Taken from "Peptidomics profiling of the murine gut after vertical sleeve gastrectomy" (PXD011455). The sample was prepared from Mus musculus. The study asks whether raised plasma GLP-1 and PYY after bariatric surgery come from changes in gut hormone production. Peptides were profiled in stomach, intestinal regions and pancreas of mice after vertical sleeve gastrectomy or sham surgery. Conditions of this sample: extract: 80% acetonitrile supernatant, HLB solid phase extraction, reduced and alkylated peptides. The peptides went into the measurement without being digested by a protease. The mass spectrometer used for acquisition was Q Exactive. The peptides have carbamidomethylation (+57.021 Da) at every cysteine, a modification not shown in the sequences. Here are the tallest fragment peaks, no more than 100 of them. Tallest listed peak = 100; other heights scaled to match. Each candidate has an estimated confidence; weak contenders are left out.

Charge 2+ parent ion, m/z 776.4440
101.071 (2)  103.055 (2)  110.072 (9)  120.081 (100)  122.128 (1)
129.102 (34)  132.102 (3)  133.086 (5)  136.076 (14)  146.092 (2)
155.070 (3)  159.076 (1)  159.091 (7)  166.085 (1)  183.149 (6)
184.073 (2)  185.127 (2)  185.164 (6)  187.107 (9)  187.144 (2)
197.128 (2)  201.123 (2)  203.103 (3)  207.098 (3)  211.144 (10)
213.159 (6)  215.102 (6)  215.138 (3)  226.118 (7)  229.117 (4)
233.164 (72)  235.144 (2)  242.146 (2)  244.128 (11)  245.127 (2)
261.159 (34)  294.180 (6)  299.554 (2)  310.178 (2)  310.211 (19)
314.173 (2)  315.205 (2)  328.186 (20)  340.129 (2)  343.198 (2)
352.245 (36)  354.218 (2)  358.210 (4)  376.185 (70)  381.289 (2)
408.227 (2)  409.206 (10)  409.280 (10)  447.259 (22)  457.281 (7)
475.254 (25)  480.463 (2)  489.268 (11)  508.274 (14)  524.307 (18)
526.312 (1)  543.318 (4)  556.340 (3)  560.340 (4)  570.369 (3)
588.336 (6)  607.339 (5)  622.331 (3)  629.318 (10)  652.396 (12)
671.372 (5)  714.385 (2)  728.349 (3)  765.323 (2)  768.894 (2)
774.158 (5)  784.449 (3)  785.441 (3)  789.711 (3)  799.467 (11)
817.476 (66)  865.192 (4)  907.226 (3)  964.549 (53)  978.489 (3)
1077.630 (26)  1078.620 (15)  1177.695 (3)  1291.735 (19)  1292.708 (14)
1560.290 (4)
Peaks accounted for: 166.085 y1 +F, 294.180 y2 +K, 409.206 y3 +D, 508.274 y4 +V, 607.339 y5 +V, 817.476 y7 +PL, 964.549 y8 +F, 1077.630 y9 +L, 1291.735 y11 +DV, 261.159 b2 +FL, 376.185 b3 +D, 475.254 b4 +V, 588.336 b5 +L, 799.467 y7-18, 233.164 a2, 447.259 a4, 560.340 a5, 183.149 internal-PL-28, 185.164 internal-VL-28, 187.107 internal-DV-28, 201.123 internal-LD-28, 211.144 internal-PL, 213.159 internal-VL, 215.102 internal-DV, 229.117 internal-LD, 244.128 internal-DK, 245.127 internal-FP, 310.211 internal-PLV, 328.186 internal-LDV, 343.198 internal-VDK, 358.210 internal-LFP, 409.280 internal-PLVV, 457.281 internal-VLFP, 524.307 internal-PLVVD, 652.396 internal-PLVVDK, 120.081 Imm-F
ID: FLDVLFPLVVDKF, 99%
Monoisotopic mass: 1550.8749 Da
Precursor mass error: -0.9 ppm
Intensity explained: 72%
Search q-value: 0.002
Precursor neutral mass: 1550.873 Da
Stretches of unproven order: F1-L2, P7-L8